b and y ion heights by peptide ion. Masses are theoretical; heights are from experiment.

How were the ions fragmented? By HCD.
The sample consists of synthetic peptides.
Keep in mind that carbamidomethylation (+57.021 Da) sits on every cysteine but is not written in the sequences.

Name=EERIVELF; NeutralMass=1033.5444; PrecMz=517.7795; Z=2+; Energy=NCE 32
#Mass,Relative,ion
166.086,0.571,y1
279.170,0.133,y2
378.698,0.018,b6 2+
415.194,0.049,b3
528.278,0.049,b4
627.346,0.152,b5
756.389,1.000,b6
776.466,0.011,y6
869.473,0.391,b7

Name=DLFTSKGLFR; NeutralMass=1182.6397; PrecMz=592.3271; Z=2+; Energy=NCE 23
#Mass,Relative,ion
175.119,0.085,y1
229.118,0.184,b2
322.187,0.037,y2
354.214,0.023,y6 2+
376.187,0.197,b3
404.737,0.219,y7 2+
477.234,0.117,b4
478.272,1.000,y8 2+
492.293,0.301,y4
534.814,0.519,y9 2+
564.266,0.044,b5
620.388,0.140,y5
707.420,0.284,y6
808.468,0.506,y7
862.467,0.033,b8
955.536,0.302,y8
1009.535,0.047,b9

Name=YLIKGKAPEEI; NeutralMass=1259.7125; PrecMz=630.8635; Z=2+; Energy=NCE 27
#Mass,Relative,ion
132.102,0.055,y1
261.145,0.055,y2
277.155,1.000,b2
390.187,0.030,y3
390.239,0.193,b3
436.248,0.166,y8 2+
487.240,0.366,y4
492.790,0.701,y9 2+
500.795,0.223,b9 2+
518.334,0.037,b4
549.332,0.199,y10 2+
558.277,0.165,y5
565.316,0.907,b10 2+
575.355,0.023,b5
686.372,0.068,y6
703.450,0.122,b6
743.393,0.777,y7
774.487,0.310,b7
871.488,0.736,y8
984.572,0.572,y9
1000.583,0.095,b9
1129.625,0.043,b10

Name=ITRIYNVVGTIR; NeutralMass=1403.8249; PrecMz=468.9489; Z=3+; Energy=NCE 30
#Mass,Relative,ion
175.119,0.108,y1
186.124,0.018,b3 2+
215.139,0.023,b2
273.174,0.020,y5 2+
288.203,0.023,y2
371.240,0.029,b3
381.219,0.087,b6 2+
389.251,0.048,y3
430.753,0.027,b7 2+
446.272,1.000,y4
484.324,0.031,b4
545.341,0.543,y5
644.409,0.062,y6
646.378,0.141,y11 2+
647.388,0.080,b5
758.452,0.023,y7
761.430,0.552,b6
860.499,0.316,b7

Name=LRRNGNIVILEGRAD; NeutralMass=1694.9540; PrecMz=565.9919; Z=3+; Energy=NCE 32
#Mass,Relative,ion
134.045,1.000,y1
205.082,0.151,y2
270.672,0.105,b4 2+
299.183,0.107,b5 2+
356.204,0.145,b6 2+
412.746,0.146,b7 2+
418.204,0.475,y4
462.280,0.393,b8 2+
518.822,0.231,b9 2+
547.247,0.178,y5
575.364,0.237,b10 2+
639.886,0.660,b11 2+
660.331,0.438,y6
773.415,0.591,y7
872.484,0.209,y8

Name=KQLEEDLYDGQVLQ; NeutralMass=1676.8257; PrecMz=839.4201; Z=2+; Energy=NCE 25
#Mass,Relative,ion
147.076,0.696,y1
257.161,0.020,b2
260.160,1.000,y2
359.229,0.127,y3
370.245,0.060,b3
428.724,0.004,b7 2+
487.287,0.017,y4
499.287,0.074,b4
510.256,0.022,b8 2+
544.309,0.040,y5
567.769,0.073,b9 2+
596.280,0.063,b10 2+
628.330,0.103,b5
659.336,0.057,y6
660.309,0.504,b11 2+
709.844,0.505,b12 2+
743.357,0.078,b6
766.386,0.108,b13 2+
822.399,0.065,y7
856.441,0.182,b7
935.483,0.016,y8
1019.504,0.192,b8
1050.510,0.008,y9
1134.531,0.103,b9
1179.553,0.007,y10
1191.553,0.036,b10
1308.595,0.005,y11
1319.611,0.196,b11
1418.680,0.229,b12
1531.764,0.060,b13

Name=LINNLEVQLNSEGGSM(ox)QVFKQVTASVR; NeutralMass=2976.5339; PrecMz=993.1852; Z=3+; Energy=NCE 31
#Mass,Relative,ion
175.119,0.296,y1
227.175,0.474,b2
274.187,0.074,y2
341.218,0.426,b3
361.219,0.286,y3
432.257,0.233,y4
444.767,0.036,y8 2+
455.261,0.623,b4
518.301,0.044,y9 2+
533.304,0.578,y5
568.345,0.533,b5
632.373,0.372,y6
697.388,0.243,b6
748.898,0.035,y13 2+
760.431,0.540,y7
777.409,0.099,y14 2+
796.456,0.123,b7
805.920,0.362,y15 2+
870.441,0.177,y16 2+
913.957,0.455,y17 2+
924.515,0.086,b8
970.978,0.862,y18 2+
1027.520,0.884,y19 2+
1035.595,0.736,y9
1037.599,0.113,b9
1091.550,0.967,y20 2+
1109.562,0.538,b20 2+
1134.663,0.196,y10
1141.084,1.000,y21 2+
1173.592,0.434,b21 2+
1205.605,0.844,y22 2+
1262.147,0.222,y23 2+
1319.169,0.134,y24 2+
1367.717,0.072,b12
1376.190,0.176,y25 2+
1610.832,0.040,y15

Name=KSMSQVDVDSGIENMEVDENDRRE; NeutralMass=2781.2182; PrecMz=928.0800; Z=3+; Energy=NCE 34
#Mass,Relative,ion
148.060,0.012,y1
216.134,0.130,b2
230.635,0.405,y3 2+
288.148,0.008,y4 2+
304.162,0.141,y2
345.170,0.144,y5 2+
347.175,0.092,b3
409.691,0.316,y6 2+
434.207,0.040,b4
460.263,0.516,y3
467.205,0.048,y7 2+
516.739,0.118,y8 2+
539.248,0.033,b10 2+
562.265,0.082,b5
575.290,0.014,y4
581.260,0.036,y9 2+
646.780,0.063,y10 2+
661.334,0.082,b6
689.333,0.085,y5
703.802,0.191,y11 2+
768.323,0.062,y12 2+
776.361,0.111,b7
818.375,0.201,y6
824.865,0.039,y13 2+
853.376,0.087,y14 2+
875.429,0.031,b8
896.892,1.000,y15 2+
933.402,0.032,y7
954.405,0.253,y16 2+
990.456,0.057,b9
1003.940,0.440,y17 2+
1032.470,0.048,y8
1047.454,0.023,b19 2+
1061.453,0.361,y18 2+
1110.987,0.266,y19 2+
1134.510,0.040,b11
1175.017,0.062,y20 2+
1218.533,0.152,y21 2+
1284.053,0.080,y22 2+
1327.569,0.109,y23 2+